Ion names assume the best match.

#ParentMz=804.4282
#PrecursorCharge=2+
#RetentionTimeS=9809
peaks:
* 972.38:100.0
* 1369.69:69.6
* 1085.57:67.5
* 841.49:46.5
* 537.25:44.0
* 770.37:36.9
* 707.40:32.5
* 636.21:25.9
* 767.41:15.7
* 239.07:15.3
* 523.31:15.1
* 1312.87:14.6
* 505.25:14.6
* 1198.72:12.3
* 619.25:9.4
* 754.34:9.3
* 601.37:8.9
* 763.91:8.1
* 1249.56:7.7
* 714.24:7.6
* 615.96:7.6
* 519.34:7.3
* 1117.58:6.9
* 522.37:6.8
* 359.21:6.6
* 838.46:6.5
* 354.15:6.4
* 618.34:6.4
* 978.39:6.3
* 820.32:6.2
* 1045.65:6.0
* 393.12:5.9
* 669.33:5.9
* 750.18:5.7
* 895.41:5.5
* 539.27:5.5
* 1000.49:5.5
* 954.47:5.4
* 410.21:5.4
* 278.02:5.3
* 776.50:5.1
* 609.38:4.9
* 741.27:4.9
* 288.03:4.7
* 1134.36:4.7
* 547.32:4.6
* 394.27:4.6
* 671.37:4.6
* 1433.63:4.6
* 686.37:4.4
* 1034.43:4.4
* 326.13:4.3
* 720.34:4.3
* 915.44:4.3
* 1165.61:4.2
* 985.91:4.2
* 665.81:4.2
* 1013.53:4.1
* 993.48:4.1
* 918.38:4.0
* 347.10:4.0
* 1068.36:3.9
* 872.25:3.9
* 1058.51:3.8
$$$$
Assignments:
239.07 b2+
278.02 b3-H2O+
359.21 y3+
393.12 b4-NH3+
410.21 b4+
505.25 b5-H2O+ or y4-NH3+
522.37 y4+
523.31 b5+
618.34 b6-H2O+
619.25 b6-NH3+
636.21 b6+
669.33 y5+
754.34 y13++
767.41 b7+
770.37 y6+
820.32 b8-H2O+
838.46 b8+
841.49 y7+
954.47 y8-H2O+
972.38 y8+
1058.51 a10+
1085.57 y9+
1198.72 y10+
1249.56 b11+
1312.87 y11+
1369.69 y12+
1433.63 b13+
Peptide: THGNLIMATFYALR, 0.99
Theoretical neutral mass: 1606.8290 Da
Precursor mass error: +8.0 ppm
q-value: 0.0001
Observed mass: 1606.842 Da
Residues whose order the peaks leave open: A12-L13

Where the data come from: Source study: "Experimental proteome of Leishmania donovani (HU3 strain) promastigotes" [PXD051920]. organism=Leishmania donovani. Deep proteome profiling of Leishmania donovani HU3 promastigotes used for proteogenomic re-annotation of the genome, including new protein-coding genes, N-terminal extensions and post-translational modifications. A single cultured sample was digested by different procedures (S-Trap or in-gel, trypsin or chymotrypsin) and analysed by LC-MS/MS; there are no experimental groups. Mid-log promastigotes lysed in SDS/urea buffer; S-Trap trypsin digestion or short-run SDS-PAGE in-gel digestion with trypsin or chymotrypsin; C18 desalting; nanoLC (180 min gradient, C18) on LTQ-Orbitrap Velos Pro, top-20 DDA with dynamic exclusion. Digestion of the proteins employed trypsin. Instrument: LTQ Orbitrap Velos. Expect fragment mass errors of up to 0.5 m/z.